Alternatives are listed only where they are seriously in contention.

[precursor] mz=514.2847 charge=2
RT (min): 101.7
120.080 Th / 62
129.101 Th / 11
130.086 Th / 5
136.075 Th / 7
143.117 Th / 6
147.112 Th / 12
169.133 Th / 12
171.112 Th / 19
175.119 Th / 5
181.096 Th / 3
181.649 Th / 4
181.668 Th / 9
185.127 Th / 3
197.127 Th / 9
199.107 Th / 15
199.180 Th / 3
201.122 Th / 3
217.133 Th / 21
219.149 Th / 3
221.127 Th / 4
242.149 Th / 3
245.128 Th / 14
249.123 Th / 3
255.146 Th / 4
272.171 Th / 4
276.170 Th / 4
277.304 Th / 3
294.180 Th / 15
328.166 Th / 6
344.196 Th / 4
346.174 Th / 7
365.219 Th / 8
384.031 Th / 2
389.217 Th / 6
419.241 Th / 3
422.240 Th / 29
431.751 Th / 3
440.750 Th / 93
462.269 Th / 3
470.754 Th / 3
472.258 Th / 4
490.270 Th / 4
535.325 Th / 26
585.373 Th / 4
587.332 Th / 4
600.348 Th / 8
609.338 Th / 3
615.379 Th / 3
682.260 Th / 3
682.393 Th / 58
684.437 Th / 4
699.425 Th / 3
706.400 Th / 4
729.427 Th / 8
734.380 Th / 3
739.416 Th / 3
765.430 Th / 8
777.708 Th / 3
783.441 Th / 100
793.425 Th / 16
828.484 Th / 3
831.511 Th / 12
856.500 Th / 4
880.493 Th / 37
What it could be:
  FPTFLGAFK - 99%
PTMs: none; Calculated mass: 1026.5539 Da; Precursor error: +1.0 ppm; Matched intensity: 77%; Backbone bonds with an ion: 8 of 8; Protein: Ribonucleoside-diphosphate reductase subunit alpha (nrdE, P9WH75); Species: Mycobacterium tuberculosis; Precursor neutral mass: 1026.555 Da; Order not fixed by the main ion series: none
Annotated peaks:
120.080 Th / 62 immonium F
129.101 Th / 11 y1-H2O
130.086 Th / 5 y1-NH3
136.075 Th / 7 n/a
143.117 Th / 6 LG-CO internal
147.112 Th / 12 y1
169.133 Th / 12 n/a
171.112 Th / 19 LG internal
175.119 Th / 5 n/a
181.096 Th / 3 PT-H2O internal
181.649 Th / 4 n/a
181.668 Th / 9 n/a
185.127 Th / 3 n/a
197.127 Th / 9 n/a
199.107 Th / 15 PT internal
199.180 Th / 3 n/a
201.122 Th / 3 n/a
217.133 Th / 21 a2
219.149 Th / 3 n/a
221.127 Th / 4 TF-CO internal
242.149 Th / 3 LGA internal
245.128 Th / 14 b2
249.123 Th / 3 TF internal
255.146 Th / 4 n/a
272.171 Th / 4 n/a
276.170 Th / 4 y2-H2O
277.304 Th / 3 n/a
294.180 Th / 15 y2
328.166 Th / 6 b3-H2O
344.196 Th / 4 n/a
346.174 Th / 7 b3
365.219 Th / 8 y3
384.031 Th / 2 n/a
389.217 Th / 6 FLGA internal
419.241 Th / 3 n/a
422.240 Th / 29 y4
431.751 Th / 3 y8-H2O++
440.750 Th / 93 y8++
462.269 Th / 3 n/a
470.754 Th / 3 n/a
472.258 Th / 4 n/a
490.270 Th / 4 n/a
535.325 Th / 26 y5
585.373 Th / 4 n/a
587.332 Th / 4 n/a
600.348 Th / 8 n/a
609.338 Th / 3 n/a
615.379 Th / 3 n/a
682.260 Th / 3 n/a
682.393 Th / 58 y6
684.437 Th / 4 n/a
699.425 Th / 3 n/a
706.400 Th / 4 n/a
729.427 Th / 8 n/a
734.380 Th / 3 b7
739.416 Th / 3 n/a
765.430 Th / 8 y7-H2O
777.708 Th / 3 n/a
783.441 Th / 100 y7
793.425 Th / 16 n/a
828.484 Th / 3 n/a
831.511 Th / 12 n/a
856.500 Th / 4 n/a
880.493 Th / 37 y8

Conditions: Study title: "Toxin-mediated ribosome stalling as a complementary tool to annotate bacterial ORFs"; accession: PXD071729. The analysed material came from Mycobacterium tuberculosis H37Rv. Proteolysis was carried out with trypsin. Spectrometer: Orbitrap Eclipse.